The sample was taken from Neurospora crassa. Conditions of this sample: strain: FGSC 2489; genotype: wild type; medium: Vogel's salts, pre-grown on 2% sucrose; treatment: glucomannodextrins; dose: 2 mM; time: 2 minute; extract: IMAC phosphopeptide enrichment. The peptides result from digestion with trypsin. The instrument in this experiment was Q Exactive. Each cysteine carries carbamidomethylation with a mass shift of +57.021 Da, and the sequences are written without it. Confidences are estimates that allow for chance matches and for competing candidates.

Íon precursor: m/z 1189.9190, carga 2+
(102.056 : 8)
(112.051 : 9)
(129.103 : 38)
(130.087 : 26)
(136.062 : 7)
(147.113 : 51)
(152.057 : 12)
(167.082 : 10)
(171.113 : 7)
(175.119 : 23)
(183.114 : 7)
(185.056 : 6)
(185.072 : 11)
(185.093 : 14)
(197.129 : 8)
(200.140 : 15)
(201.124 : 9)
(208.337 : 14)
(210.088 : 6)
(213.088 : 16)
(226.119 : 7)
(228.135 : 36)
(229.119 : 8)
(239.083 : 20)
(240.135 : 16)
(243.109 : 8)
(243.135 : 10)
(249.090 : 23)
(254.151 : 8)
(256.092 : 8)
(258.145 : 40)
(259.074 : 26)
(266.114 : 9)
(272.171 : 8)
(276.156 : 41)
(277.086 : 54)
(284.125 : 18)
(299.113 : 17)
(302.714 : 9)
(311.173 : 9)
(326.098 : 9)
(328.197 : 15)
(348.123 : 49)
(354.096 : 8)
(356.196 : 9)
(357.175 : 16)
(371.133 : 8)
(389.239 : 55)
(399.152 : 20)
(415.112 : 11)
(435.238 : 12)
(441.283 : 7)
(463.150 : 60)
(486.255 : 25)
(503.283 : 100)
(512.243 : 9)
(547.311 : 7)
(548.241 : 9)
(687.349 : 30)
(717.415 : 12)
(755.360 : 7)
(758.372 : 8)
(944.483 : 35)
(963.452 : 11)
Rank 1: M[+15.9949]EADIDS[+79.9663]DDEGDDDAWNLEK - 85%
Modified residues: oxidation on M1 and phosphorylation on S7 | Theoretical neutral mass: 2377.8417 Da | Precursor mass error: -7.7 ppm | Bonds covered: 7 of 19 | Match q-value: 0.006 | Measured neutral mass: 2377.823 Da | Order not fixed by the main ion series: M1-E2, I5-W16
Peak labels: y(4) (503.283); b(4) (463.150); y(3) (389.239); b(2) (277.086); y(1) (147.113); b(3) (348.123); y(2) (276.156); y(2)-H2O (258.145); y(1)-H2O (129.103); internal NL (228.135); y(1)-NH3 (130.087); b(2)-H2O (259.074); y(4)-NH3 (486.255); a(2) (249.090); b(4)-CH4SO (399.152); b(3)-CH4SO (284.125); internal NLE (357.175); b(2)-CH4SO (213.088); internal NL-CO (200.140); internal LE (243.135); internal DI-CO (201.124); E immonium (102.056); internal DI (229.119)